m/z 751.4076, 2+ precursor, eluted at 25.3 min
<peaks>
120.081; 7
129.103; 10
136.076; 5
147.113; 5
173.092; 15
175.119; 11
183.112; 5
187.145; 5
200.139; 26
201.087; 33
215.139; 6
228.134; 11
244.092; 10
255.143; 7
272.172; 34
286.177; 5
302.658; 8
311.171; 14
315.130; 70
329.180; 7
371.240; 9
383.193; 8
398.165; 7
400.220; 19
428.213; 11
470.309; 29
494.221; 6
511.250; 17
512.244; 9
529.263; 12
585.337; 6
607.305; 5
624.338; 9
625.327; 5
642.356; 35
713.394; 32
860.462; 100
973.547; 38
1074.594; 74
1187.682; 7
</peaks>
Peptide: AENITIFAGDVVPR
Confidence in the match: confident
Next best: n/a
PTMs: none | Molecular formula: C67H108N18O21 | Precursor mass error: +4.7 ppm | Explained intensity: 71% | Bonds covered: 10 of 13 | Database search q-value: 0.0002 | From protein: Uncharacterized protein (LOC100823444, I1GYI2) | Location: 219-232 | Residues whose order the peaks leave open: A1-E2, I6-F7, A8-G9
Peaks accounted for:
imm(F)	120.08
a2	173.09
y1	175.12
IT-CO internal	187.15
NI-CO internal	200.14
b2	201.09
IT internal	215.14
NI internal	228.13
EN internal	244.09
y2-NH3	255.14
y2	272.17
NIT-H2O internal	311.17
b3	315.13
NIT internal	329.18
y3	371.24
a4	400.22
b4	428.21
y4	470.31
b5-H2O	511.25
b5	529.26
y5	585.34
b6-H2O	624.34
y7	713.39
y9	973.55
y10	1074.59
y11	1187.68

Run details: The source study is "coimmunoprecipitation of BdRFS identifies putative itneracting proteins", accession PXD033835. The sample under study is from Brachypodium distachyon. The study looks for proteins that interact with the Brachypodium distachyon Regulator of Stress and Flowering protein (BdRFS) in healthy leaf tissue. An N-terminally His-SUMO-tagged BdRFS, truncated by its first 45 residues to make it soluble, was used as bait for co-immunoprecipitation, and the eluted proteins were identified by LC-MS/MS. Conditions of this sample: material: leaf; health: healthy; extract: co-immunoprecipitation eluate, in-gel trypsin digest. The peptides come from proteins digested with trypsin. MS2 spectra: HCD, acquired on Q Exactive HF.